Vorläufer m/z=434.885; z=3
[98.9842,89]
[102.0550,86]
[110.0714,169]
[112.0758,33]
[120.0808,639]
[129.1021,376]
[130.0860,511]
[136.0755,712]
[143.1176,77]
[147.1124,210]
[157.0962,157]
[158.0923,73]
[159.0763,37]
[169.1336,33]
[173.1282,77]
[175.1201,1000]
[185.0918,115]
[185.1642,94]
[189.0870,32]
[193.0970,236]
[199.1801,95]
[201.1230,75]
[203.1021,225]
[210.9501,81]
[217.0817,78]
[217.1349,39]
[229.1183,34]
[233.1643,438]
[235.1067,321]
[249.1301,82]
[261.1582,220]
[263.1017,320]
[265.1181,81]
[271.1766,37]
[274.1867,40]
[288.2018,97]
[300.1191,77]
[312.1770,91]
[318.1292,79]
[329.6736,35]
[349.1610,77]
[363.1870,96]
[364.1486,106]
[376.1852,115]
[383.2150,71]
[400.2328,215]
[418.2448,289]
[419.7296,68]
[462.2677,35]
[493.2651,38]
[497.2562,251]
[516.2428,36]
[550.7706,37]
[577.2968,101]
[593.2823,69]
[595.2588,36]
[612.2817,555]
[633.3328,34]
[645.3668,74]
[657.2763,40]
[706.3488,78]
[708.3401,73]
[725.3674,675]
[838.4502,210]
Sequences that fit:
1. TTDFIIDNAHR | 0.99
Chemical formula: C56H87N17O19
Explained intensity: 60%
Cleavages seen: 9 of 10
Precursor neutral mass: 1301.633 Da
Explained peaks:
y1+	175.1201
y6+	725.3674
imm F	120.0808
y5+	612.2817
FI-CO internal	233.1643
DF-CO internal	235.1067
DF internal	263.1017
y4+	497.2562
b2+	203.1021
FI internal	261.1582
y7+	838.4502
imm H	110.0714
b2-H2O+	185.0918
DFI internal	376.1852
TDF internal	364.1486
y6++	363.1870
y2+	312.1770
y4++	249.1301
b3+	318.1292
TD internal	217.0817
b3-H2O+	300.1191
ID-CO internal	201.1230
y1-NH3+	158.0923
y6-NH3+	708.3401
y3+	383.2150
y7++	419.7296
y8++	493.2651
y9++	550.7706
y5-NH3+	595.2588
ID internal	229.1183
TD-CO internal	189.0870

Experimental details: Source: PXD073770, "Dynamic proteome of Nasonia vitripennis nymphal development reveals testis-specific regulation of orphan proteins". Organism(s): Nasonia vitripennis. The digesting enzyme was trypsin. MS used: Q Exactive HF.